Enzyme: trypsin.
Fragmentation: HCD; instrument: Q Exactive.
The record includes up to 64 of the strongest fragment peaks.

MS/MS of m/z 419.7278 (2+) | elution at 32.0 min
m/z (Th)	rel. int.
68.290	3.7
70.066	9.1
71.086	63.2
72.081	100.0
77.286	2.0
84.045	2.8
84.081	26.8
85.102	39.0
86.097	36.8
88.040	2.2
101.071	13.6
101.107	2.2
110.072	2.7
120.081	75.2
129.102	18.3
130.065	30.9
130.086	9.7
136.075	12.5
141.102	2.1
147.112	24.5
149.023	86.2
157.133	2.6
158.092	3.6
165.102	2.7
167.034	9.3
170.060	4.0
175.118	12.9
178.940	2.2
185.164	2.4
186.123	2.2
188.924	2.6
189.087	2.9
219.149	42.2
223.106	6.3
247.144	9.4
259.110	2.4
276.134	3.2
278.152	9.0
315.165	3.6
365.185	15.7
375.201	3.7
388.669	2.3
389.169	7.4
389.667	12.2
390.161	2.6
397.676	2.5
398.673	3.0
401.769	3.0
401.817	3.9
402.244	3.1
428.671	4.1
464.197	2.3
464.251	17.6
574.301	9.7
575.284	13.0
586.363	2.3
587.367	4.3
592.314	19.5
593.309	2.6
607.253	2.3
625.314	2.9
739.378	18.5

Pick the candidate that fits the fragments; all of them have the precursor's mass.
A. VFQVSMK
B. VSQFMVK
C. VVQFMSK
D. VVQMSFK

Answer: A

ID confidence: almost certain
Peak identities:
m/z 147.112: y1
m/z 278.152: y2
m/z 365.185: y3
m/z 464.251: y4
m/z 592.314: y5
m/z 739.378: y6
m/z 247.144: b2
m/z 375.201: b3
m/z 129.102: y1-H2O
m/z 130.086: y1-NH3
m/z 574.301: y5-H2O
m/z 575.284: y5-NH3
m/z 219.149: a2
m/z 276.134: int. FQ
m/z 315.165: int. QVS
m/z 72.081: imm(V)
m/z 84.045: imm(Q-NH3)
m/z 84.081: imm(K-NH3)
m/z 101.071: imm(Q)
m/z 101.107: imm(K)
m/z 120.081: imm(F)